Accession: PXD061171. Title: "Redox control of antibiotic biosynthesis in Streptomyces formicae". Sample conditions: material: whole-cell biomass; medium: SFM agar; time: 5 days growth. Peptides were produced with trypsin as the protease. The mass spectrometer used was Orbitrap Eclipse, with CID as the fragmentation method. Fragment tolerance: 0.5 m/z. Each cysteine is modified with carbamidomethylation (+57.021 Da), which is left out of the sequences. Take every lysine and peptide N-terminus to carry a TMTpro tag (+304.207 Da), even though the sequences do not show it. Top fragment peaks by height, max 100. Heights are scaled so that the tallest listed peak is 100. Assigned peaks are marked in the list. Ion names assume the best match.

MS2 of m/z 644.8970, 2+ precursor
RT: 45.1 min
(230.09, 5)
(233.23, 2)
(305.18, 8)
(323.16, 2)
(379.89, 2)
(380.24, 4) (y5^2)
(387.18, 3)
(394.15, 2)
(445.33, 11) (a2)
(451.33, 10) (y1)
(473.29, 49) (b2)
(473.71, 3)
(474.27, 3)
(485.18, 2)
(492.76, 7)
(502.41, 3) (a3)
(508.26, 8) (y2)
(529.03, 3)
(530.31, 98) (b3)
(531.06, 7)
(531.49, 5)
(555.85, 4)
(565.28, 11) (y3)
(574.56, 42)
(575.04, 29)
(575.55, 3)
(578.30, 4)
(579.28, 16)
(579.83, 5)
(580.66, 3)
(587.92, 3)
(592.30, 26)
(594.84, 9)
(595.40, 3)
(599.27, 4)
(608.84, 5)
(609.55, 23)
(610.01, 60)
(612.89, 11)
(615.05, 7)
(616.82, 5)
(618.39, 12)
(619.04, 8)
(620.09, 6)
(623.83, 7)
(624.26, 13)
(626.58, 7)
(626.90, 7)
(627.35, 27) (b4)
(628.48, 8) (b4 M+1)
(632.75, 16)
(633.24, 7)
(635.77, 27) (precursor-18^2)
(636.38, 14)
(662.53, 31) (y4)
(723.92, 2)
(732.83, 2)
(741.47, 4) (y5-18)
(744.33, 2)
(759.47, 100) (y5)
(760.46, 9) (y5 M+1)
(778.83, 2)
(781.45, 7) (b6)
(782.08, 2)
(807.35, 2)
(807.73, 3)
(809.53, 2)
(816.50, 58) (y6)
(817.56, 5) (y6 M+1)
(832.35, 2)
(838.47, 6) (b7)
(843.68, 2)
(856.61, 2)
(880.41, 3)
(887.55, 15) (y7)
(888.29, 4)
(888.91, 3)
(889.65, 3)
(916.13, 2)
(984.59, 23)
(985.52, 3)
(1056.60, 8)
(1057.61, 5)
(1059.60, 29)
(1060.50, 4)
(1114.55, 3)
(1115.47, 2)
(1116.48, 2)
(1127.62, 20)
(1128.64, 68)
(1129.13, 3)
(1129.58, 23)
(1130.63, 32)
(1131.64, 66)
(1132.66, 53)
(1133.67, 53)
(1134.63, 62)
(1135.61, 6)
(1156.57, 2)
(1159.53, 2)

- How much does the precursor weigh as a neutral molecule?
  That works out to 1287.779 Da: (m/z − 1.00728) × 2.

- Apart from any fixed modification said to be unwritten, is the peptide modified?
  No, nothing to report.

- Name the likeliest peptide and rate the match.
  PAGPPGGK [high]

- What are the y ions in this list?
  y1, y2, y3, y4, y5, y6 and y7.

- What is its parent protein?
  Ribonuclease E (KY5_2715c, A0A291Q8D8), residues 33 to 40.

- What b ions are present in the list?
  b2, b3, b4, b6 and b7.

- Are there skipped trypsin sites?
  No missed sites.